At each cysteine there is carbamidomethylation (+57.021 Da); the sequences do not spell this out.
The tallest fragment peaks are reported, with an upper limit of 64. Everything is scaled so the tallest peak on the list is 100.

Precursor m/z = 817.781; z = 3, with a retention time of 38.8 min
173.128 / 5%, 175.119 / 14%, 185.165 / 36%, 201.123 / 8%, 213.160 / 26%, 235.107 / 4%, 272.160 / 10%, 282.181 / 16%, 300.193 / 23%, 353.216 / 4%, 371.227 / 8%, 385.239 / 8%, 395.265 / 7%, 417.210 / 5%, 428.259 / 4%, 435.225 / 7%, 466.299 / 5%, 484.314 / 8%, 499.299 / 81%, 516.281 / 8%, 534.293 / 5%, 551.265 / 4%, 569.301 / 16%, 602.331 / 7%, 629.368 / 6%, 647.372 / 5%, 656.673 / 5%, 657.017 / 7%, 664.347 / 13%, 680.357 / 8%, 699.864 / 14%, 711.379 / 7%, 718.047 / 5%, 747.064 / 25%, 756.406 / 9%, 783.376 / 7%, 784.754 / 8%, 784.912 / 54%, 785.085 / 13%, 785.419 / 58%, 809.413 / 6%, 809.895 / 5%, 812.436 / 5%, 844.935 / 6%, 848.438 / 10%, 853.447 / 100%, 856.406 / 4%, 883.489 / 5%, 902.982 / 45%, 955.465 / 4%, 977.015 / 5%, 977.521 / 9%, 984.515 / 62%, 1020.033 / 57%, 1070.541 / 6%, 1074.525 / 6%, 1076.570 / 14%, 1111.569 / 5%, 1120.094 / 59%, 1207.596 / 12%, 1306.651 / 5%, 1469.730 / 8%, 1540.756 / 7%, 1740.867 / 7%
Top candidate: VLSLAYVHGLAPRPEHPDAPGVR
Confidence in the match: 99%
Competing matches: nothing close
Mods: none | Explained intensity: 83% | Bonds covered: 17 of 22 | Source protein: Oxygenase subunit protein (FRAAL1810, Q0RPR9) | Taxon: Frankia alni | Order not shown by the fragments: P12-R13, P14-E15, P17-D18, P20-V22
Peak identities:
173.128 / 5% <int. LS-CO>, 175.119 / 14% <y1>, 185.165 / 36% <a2>, 201.123 / 8% <int. LS>, 213.160 / 26% <b2>, 235.107 / 4% <int. AY>, 272.160 / 10% <int. SLA>, 282.181 / 16% <b3-H2O>, 300.193 / 23% <b3>, 353.216 / 4% <unknown>, 371.227 / 8% <unknown>, 385.239 / 8% <unknown>, 395.265 / 7% <b4-H2O>, 417.210 / 5% <unknown>, 428.259 / 4% <y4>, 435.225 / 7% <int. SLAY>, 466.299 / 5% <b5-H2O>, 484.314 / 8% <b5>, 499.299 / 81% <y5>, 516.281 / 8% <unknown>, 534.293 / 5% <unknown>, 551.265 / 4% <unknown>, 569.301 / 16% <unknown>, 602.331 / 7% <unknown>, 629.368 / 6% <b6-H2O>, 647.372 / 5% <b6>, 656.673 / 5% <unknown>, 657.017 / 7% <unknown>, 664.347 / 13% <y12 2+>, 680.357 / 8% <unknown>, 699.864 / 14% <y13 2+>, 711.379 / 7% <y7>, 718.047 / 5% <y20 3+>, 747.064 / 25% <y21 3+>, 756.406 / 9% <y14 2+>, 783.376 / 7% <unknown>, 784.754 / 8% <y22 3+>, 784.912 / 54% <y15 2+>, 785.085 / 13% <y22 3+ isotope>, 785.419 / 58% <y15 2+ isotope>, 809.413 / 6% <unknown>, 809.895 / 5% <unknown>, 812.436 / 5% <unknown>, 844.935 / 6% <y16-NH3 2+>, 848.438 / 10% <y8>, 853.447 / 100% <y16 2+>, 856.406 / 4% <unknown>, 883.489 / 5% <unknown>, 902.982 / 45% <y17 2+>, 955.465 / 4% <unknown>, 977.015 / 5% <b18 2+>, 977.521 / 9% <b18 2+ isotope>, 984.515 / 62% <y18 2+>, 1020.033 / 57% <y19 2+>, 1070.541 / 6% <unknown>, 1074.525 / 6% <y10>, 1076.570 / 14% <y20 2+>, 1111.569 / 5% <y21-NH3 2+>, 1120.094 / 59% <y21 2+>, 1207.596 / 12% <unknown>, 1306.651 / 5% <unknown>, 1469.730 / 8% <unknown>, 1540.756 / 7% <unknown>, 1740.867 / 7% <unknown>

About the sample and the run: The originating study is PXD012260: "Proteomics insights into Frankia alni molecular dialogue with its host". Species sampled: Frankia alni ACN14a. Recorded for this sample: strain: ACN14a. Digest: trypsin. Data were collected on Q Exactive.